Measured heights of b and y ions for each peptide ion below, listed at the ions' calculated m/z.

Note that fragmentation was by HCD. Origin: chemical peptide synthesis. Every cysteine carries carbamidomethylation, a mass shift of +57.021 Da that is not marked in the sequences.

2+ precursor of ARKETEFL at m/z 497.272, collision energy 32
132.102	26	y(1)
228.146	8	b(2)
279.170	43	y(2)
293.669	6	b(5)²⁺
356.240	6	b(3)
358.190	17	b(6)²⁺
431.725	27	b(7)²⁺
485.283	16	b(4)
586.331	15	b(5)
715.373	100	b(6)
766.398	3	y(6)
862.442	27	b(7)

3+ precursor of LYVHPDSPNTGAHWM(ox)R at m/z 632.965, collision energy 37
175.119	44	y(1)
277.155	100	b(2)
322.154	18	y(2)
323.150	23	y(4)²⁺
437.703	9	y(7)²⁺
494.725	5	y(8)²⁺
508.234	49	y(3)
513.282	41	b(4)
543.251	43	y(9)²⁺
586.767	36	y(10)²⁺
644.280	5	y(11)²⁺
645.293	30	y(4)
692.807	29	y(12)²⁺
716.330	16	y(5)
725.362	6	b(6)
773.351	34	y(6)
812.394	36	b(7)
874.399	22	y(7)
988.442	14	y(8)
1023.489	15	b(9)
1085.495	23	y(9)
1172.527	9	y(10)
1252.596	5	b(12)

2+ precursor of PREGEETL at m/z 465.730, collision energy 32
132.102	47	y(1)
233.150	31	y(2)
254.161	15	b(2)
285.138	13	b(5)²⁺
349.659	23	b(6)²⁺
383.204	4	b(3)
400.183	11	b(7)²⁺
440.225	8	b(4)
569.268	55	b(5)
698.310	100	b(6)
799.358	26	b(7)

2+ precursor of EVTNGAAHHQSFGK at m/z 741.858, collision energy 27
204.134	22	y(2)
229.118	19	b(2)
351.203	13	y(3)
438.235	26	y(4)
520.257	12	y(10)²⁺
566.293	22	y(5)
577.279	27	y(11)²⁺
627.802	100	y(12)²⁺
668.805	37	b(13)²⁺
677.337	20	y(13)²⁺
703.352	32	y(6)
840.411	35	y(7)
911.448	32	y(8)
917.422	24	b(9)
1039.507	32	y(10)
1045.481	15	b(10)
1153.550	16	y(11)

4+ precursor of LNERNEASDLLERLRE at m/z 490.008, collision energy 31
228.134	3	b(2)
287.177	2	y(4)²⁺
378.685	2	b(6)²⁺
408.240	2	y(6)²⁺
464.782	18	y(7)²⁺
522.296	7	y(8)²⁺
534.285	10	y(13)³⁺
565.812	32	y(9)²⁺
577.299	31	y(14)³⁺
601.330	16	y(10)²⁺
615.313	100	y(15)³⁺
665.852	1	y(11)²⁺
722.873	2	y(12)²⁺
756.363	2	b(6)

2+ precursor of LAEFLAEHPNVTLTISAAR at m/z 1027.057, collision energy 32
175.119	8	y(1)
185.128	5	b(2)
314.171	18	b(3)
404.225	3	y(4)
461.239	14	b(4)
517.309	4	y(5)
571.830	5	y(11)²⁺
574.324	8	b(5)
618.357	7	y(6)
640.359	8	y(12)²⁺
645.361	6	b(6)
740.399	4	y(14)²⁺
774.403	5	b(7)
796.941	4	y(15)²⁺
832.489	9	y(8)
870.476	3	y(16)²⁺
911.462	15	b(8)
931.557	3	y(9)
934.997	5	y(17)²⁺
1045.600	5	y(10)
1142.653	100	y(11)
1279.712	24	y(12)
1408.754	13	y(13)
1479.791	13	y(14)
1592.875	3	y(15)

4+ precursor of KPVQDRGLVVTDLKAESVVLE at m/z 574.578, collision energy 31
148.060	100	y(1)
226.155	3	b(2)
261.145	79	y(2)
325.223	1	b(3)
360.213	2	y(3)
447.761	2	b(8)²⁺
497.296	9	b(9)²⁺
540.986	5	b(15)³⁺
546.830	9	b(10)²⁺
584.000	13	b(16)³⁺
597.354	6	b(11)²⁺
613.011	13	b(17)³⁺
646.034	32	b(18)³⁺
654.867	27	b(12)²⁺
679.056	15	b(19)³⁺
711.409	30	b(13)²⁺
716.751	3	b(20)³⁺
724.410	1	b(6)
775.457	17	b(14)²⁺
810.975	10	b(15)²⁺
875.497	15	b(16)²⁺
919.013	4	b(17)²⁺
968.547	11	b(18)²⁺
993.584	2	b(9)
1018.081	5	b(19)²⁺
1092.652	1	b(10)
1308.727	2	b(12)
1421.811	2	b(13)

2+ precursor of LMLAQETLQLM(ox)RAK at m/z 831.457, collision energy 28
147.113	23	y(1)
245.132	88	b(2)
358.216	46	b(3)
374.251	23	y(3)
429.253	15	b(4)
521.286	12	y(4)
617.335	31	y(10)²⁺
634.370	23	y(5)
652.853	54	y(11)²⁺
709.395	100	y(12)²⁺
762.429	42	y(6)
774.915	31	y(13)²⁺
787.402	23	b(7)
875.513	15	y(7)
900.486	15	b(8)
976.561	35	y(8)
1105.603	58	y(9)
1233.662	38	y(10)
1304.699	42	y(11)
1417.783	19	y(12)

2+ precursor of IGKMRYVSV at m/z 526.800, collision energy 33
118.086	14	y(1)
171.113	10	b(2)
205.118	42	y(2)
293.678	3	b(5)²⁺
299.208	2	b(3)
375.210	6	b(6)²⁺
424.744	11	b(7)²⁺
430.248	4	b(4)
441.747	18	y(7)²⁺
468.260	10	b(8)²⁺
470.258	34	y(8)²⁺
586.349	6	b(5)
623.351	15	y(5)
749.413	10	b(6)
754.392	60	y(6)
848.481	24	b(7)
882.487	21	y(7)
935.513	8	b(8)
939.508	100	y(8)